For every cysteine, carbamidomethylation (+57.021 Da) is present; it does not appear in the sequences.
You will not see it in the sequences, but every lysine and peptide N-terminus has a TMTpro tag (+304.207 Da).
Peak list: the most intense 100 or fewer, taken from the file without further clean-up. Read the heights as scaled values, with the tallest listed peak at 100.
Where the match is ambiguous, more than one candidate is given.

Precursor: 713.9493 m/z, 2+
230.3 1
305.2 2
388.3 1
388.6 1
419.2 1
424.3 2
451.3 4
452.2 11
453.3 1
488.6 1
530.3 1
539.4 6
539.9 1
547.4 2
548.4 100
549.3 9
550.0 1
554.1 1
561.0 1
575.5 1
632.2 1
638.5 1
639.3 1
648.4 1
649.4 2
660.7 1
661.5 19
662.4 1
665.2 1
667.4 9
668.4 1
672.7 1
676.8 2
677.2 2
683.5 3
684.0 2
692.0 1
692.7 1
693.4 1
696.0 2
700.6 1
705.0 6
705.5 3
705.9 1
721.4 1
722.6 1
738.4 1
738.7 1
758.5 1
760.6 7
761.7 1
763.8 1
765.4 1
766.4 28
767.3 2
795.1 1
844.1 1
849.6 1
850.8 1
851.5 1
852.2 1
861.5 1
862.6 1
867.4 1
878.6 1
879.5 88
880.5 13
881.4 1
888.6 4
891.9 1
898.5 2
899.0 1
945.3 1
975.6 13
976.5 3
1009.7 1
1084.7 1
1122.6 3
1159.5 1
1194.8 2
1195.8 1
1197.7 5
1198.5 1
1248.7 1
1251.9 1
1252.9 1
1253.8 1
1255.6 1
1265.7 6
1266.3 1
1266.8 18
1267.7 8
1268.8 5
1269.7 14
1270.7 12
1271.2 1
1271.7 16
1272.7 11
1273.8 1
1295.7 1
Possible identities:
1. FSQVIPK | almost certain, 99%
Molecular formula: C55[13C]14H113N11[15N]4O16; Precursor mass error: -0.0 ppm; Cleavages seen: 6 of 6; Organism: Streptomyces formicae; Order not fixed by the main ion series: none
Ion assignments: 451.3 y1, 548.4 y2, 661.5 y3, 760.6 y4, 888.6 y5, 975.6 y6, 452.2 b1, 539.4 b2, 667.4 b3, 766.4 b4, 879.5 b5, 705.0 p-H2O++, 453.3 b1 isotope, 549.3 y2 isotope, 662.4 y3 isotope, 668.4 b3 isotope, 761.7 y4 isotope, 767.3 b4 isotope, 880.5 b5 isotope

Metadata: The biological source of the sample is Streptomyces formicae. Sample details: material: whole-cell biomass; medium: SFM agar; time: 5 days growth. The protease here was trypsin. Precursors were fragmented using CID; instrument: Orbitrap Eclipse. The fragment scans are low resolution (about ±0.5 m/z).